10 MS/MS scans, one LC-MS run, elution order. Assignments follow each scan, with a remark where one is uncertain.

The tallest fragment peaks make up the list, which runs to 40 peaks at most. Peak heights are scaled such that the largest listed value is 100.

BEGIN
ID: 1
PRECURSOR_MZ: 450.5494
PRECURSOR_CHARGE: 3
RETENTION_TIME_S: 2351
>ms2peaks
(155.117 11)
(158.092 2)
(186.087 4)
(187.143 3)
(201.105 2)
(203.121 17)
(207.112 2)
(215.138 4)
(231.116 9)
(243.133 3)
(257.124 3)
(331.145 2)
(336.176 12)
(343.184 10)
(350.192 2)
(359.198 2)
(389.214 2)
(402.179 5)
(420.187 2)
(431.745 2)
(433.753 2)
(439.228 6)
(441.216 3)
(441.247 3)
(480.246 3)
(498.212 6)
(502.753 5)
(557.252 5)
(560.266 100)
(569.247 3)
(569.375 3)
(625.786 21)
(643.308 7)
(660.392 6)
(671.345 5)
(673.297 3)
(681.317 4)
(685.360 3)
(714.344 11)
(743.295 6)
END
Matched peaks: 502.753 is y9++, 560.266 is y10++ +D, 625.786 is y11++ +M, 231.116 is b2 +VM, 158.092 is y1-NH3, 203.121 is a2
Possible peptides: {"VMDDAKEVEASR": "35%", "something else": "65%"}

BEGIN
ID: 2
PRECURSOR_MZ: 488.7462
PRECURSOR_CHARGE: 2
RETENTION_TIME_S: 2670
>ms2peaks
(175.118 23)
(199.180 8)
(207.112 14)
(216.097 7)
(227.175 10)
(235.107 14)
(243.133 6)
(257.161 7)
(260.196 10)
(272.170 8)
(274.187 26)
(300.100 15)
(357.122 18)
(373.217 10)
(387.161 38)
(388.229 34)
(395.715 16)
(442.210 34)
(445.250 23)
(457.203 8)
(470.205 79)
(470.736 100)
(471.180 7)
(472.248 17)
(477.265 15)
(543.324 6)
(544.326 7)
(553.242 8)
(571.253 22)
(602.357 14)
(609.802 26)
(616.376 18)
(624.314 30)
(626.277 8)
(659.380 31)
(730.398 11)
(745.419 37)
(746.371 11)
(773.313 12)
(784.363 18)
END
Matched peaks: 175.118 is y1 +R, 274.187 is y2 +V, 388.229 is y3 +N, 602.357 is y5 +LT, 659.380 is y6 +G, 395.715 is y7++ +M, 257.161 is y2-NH3, 472.248 is y4-NH3, 300.100 is b3-H2O, 357.122 is b4-H2O, 470.205 is b5-H2O, 571.253 is b6-H2O, 784.363 is b8-H2O
Possible peptides: {"EGMGLTNVR": "95%"}
Bond coverage: 6 of 8; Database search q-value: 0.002

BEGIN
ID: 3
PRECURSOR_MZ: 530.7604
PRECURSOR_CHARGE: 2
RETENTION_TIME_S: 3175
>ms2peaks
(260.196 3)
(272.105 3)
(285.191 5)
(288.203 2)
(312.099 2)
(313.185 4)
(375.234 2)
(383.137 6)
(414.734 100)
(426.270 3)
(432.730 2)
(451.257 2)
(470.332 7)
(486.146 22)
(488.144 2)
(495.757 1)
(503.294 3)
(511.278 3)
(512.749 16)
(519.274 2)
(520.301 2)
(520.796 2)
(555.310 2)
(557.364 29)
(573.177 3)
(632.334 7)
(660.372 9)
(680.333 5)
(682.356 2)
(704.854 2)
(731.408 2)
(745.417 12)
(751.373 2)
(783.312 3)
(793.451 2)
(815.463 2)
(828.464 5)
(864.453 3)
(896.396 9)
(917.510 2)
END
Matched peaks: 260.196 is y2 +LK, 470.332 is y4 +PI, 557.364 is y5 +S, 660.372 is y6 +C, 731.408 is y7 +A, 828.464 is y8 +P, 414.734 is y8++, 312.099 is b3-H2O, 383.137 is b4-H2O, 486.146 is b5-H2O, 573.177 is b6-H2O, 783.312 is b8-H2O, 896.396 is b9-H2O, 272.105 is CPA internal
Possible peptides: {"ECPACSPILK": "99%"}
Bond coverage: 6 of 9; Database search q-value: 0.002

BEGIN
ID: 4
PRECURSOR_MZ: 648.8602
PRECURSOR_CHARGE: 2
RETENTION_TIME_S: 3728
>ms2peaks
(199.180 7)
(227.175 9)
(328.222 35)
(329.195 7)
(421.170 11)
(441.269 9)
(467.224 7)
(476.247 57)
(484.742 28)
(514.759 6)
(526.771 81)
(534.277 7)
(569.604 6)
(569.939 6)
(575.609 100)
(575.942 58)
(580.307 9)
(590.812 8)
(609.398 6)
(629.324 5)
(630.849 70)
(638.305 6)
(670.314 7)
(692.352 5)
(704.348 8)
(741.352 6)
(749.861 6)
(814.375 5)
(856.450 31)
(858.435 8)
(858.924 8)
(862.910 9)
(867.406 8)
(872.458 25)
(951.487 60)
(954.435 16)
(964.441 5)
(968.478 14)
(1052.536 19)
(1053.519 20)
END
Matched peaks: nothing assigned
Possible peptides: unidentified

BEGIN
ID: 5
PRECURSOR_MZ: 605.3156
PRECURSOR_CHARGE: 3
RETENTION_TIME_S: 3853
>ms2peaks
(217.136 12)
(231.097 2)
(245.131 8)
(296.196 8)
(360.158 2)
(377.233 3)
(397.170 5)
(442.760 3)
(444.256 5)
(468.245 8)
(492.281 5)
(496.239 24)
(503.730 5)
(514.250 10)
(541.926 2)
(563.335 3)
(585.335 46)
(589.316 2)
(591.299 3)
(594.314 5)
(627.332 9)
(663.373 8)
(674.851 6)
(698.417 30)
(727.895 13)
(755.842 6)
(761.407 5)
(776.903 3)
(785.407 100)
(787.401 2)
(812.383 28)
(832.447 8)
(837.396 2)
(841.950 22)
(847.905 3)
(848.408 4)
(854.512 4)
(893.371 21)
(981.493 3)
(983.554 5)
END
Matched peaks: 442.760 is y8++, 563.335 is y10++ +IQ, 663.373 is y12++ +EA, 727.895 is y13++ +E, 785.407 is y14++ +D, 841.950 is y15++ +L, 245.131 is b2 +ML, 360.158 is b3 +D, 217.136 is a2
Possible peptides: {"MLDEEAIQGIKPDLNK": "90%"}
Bond coverage: 6 of 15; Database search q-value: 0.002

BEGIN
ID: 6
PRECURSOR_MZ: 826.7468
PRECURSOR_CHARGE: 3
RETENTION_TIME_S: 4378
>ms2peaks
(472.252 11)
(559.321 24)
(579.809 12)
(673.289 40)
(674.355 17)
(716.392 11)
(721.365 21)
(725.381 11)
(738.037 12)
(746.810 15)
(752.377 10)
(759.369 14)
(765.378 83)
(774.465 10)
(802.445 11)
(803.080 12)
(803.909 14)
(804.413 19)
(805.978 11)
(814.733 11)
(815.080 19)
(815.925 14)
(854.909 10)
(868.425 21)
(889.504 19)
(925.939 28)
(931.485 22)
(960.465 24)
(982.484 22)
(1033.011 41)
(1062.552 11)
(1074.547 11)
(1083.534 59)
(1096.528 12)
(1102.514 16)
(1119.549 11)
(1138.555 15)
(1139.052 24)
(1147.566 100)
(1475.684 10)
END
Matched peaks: 559.321 is y5, 674.355 is y6 +D, 802.445 is y7 +K, 931.485 is y8 +E, 579.809 is y10++ +NI, 803.909 is y13++ +YRE, 868.425 is y14++ +E, 925.939 is y15++ +D, 982.484 is y16++ +L, 1033.011 is y17++ +T, 1083.534 is y18++ +T, 1147.566 is y20++ +GA, 960.465 is b17++, 1074.547 is y18-H2O++, 1138.555 is y20-H2O++, 1139.052 is y20-NH3++, 725.381 is b8-H2O, 765.378 is b14-H2O++, 804.413 is y13++ isotope
Possible peptides: {"AIGATTLDEYRENIEKDAALER": "90%"}
Bond coverage: 12 of 21; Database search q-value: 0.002

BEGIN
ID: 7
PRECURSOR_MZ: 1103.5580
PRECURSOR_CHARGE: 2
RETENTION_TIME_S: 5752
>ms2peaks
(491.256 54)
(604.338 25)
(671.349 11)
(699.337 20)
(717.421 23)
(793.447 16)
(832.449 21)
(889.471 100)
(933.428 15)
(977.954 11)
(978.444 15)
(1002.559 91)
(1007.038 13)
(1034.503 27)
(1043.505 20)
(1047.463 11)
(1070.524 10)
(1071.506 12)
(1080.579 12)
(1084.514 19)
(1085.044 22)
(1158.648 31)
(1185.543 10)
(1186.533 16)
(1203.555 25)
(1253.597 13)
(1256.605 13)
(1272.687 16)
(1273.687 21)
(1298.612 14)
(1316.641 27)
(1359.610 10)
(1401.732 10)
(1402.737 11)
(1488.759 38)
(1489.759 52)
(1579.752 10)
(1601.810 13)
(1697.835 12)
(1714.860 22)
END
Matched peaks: nothing assigned
Possible peptides: unknown

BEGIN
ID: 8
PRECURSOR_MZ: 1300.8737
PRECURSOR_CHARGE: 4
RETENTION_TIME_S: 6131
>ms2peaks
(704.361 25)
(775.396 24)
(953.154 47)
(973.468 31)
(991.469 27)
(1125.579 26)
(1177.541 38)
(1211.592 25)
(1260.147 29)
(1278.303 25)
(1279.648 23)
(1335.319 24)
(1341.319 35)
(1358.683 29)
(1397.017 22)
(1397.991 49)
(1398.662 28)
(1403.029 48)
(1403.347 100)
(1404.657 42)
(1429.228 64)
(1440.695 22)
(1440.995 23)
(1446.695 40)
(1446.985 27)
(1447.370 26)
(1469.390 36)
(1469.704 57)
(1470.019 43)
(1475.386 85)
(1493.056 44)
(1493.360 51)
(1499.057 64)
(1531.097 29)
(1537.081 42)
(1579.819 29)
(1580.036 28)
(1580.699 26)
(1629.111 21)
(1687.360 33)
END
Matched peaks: nothing assigned
Possible peptides: no peptide assigned

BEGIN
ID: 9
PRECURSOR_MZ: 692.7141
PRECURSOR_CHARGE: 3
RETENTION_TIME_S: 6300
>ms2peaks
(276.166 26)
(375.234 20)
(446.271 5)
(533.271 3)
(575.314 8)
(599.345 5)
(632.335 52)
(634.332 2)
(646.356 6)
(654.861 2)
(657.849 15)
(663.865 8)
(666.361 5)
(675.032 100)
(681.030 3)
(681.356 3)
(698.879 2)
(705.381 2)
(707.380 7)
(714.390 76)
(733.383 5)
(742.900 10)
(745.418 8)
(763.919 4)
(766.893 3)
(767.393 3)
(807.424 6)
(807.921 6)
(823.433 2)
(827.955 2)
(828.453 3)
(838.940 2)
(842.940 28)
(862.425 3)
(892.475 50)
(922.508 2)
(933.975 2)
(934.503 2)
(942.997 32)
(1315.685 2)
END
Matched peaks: nothing assigned
Possible peptides: unidentified

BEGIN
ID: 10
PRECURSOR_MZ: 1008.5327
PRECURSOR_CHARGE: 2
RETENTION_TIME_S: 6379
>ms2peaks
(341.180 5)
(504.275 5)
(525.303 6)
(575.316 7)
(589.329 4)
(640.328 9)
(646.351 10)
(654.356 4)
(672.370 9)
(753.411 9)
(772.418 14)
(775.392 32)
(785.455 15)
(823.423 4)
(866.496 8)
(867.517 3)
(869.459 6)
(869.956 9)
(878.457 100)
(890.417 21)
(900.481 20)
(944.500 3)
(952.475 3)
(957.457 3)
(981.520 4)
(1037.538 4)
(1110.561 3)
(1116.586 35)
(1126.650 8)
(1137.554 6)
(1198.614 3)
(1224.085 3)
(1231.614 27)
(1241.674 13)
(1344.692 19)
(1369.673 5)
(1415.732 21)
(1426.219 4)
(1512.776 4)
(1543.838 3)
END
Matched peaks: nothing assigned
Possible peptides: unassigned

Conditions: Cleaved with trypsin. The measurements used LTQ Orbitrap Velos as the mass spectrometer and CID for fragmentation.